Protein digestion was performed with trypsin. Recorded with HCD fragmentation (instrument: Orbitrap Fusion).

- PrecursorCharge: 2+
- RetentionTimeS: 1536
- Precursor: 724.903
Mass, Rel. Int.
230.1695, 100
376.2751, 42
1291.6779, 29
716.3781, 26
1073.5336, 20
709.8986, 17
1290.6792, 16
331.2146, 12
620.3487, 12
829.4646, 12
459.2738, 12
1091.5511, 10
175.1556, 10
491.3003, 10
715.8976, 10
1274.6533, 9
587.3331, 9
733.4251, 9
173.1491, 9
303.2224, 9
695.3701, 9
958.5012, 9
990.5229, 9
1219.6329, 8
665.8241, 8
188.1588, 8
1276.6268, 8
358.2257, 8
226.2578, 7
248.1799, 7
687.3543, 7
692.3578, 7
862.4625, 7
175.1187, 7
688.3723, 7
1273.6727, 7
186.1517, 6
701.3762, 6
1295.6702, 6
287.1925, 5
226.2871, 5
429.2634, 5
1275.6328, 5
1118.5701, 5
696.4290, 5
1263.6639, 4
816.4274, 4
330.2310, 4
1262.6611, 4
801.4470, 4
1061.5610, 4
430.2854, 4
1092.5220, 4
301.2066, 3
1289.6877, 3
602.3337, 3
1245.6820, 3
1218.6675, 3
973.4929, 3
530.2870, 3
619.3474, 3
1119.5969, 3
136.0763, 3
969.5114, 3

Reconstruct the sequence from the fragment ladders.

For the precursor at m/z 724.903 in charge state 2+, the neutral mass is 1447.791 Da.

y ions read from the C-terminal end; the starting point is water plus a proton (19.018):
y1 376.2751: +357.2573 = K(+229.16)
y2 491.3003: +115.0252 = D
y3 620.3487: +129.0484 = E
y4 733.4251: +113.0764 = L/I
y5 862.4625: +129.0374 = E
y6 990.5229: +128.0604 = Q
y7 1118.5701: +128.0472 = Q
From: last y ion; to: whole peptide (MH+); difference: 330.23 = T with the terminal +229.16

b-ion ladder, read starting at the N-terminus, from a single proton (1.007):
b1 331.2146: +330.2073 = T with the terminal +229.16
b2 459.2738: +128.0592 = Q
b3 587.3331: +128.0593 = Q
b4 716.3781: +129.0450 = E
b5 829.4646: +113.0865 = L/I
b6 958.5012: +129.0366 = E
b7 1073.5336: +115.0324 = D
Subtracting water and the last b ion from MH+: 357.25 = K(+229.16)

Record: peptide [TMT6plex]-TQQEIEDK[TMT6plex], matched; mass 1447.792 Da, calculated. Telling L from I takes more than these masses.

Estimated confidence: 0.99
What each peak is: y1 (376.2751); y2 (491.3003); y3 (620.3487); y4 (733.4251); y5 (862.4625); y6 (990.5229); y7 (1118.5701); b1 (331.2146); b2 (459.2738); b3 (587.3331); b4 (716.3781); b5 (829.4646); b6 (958.5012); b7 (1073.5336); y3-H2O (602.3337); y6-NH3 (973.4929); a1 (303.2224); prec-H2O++ (715.8976); intact tag (230.1695)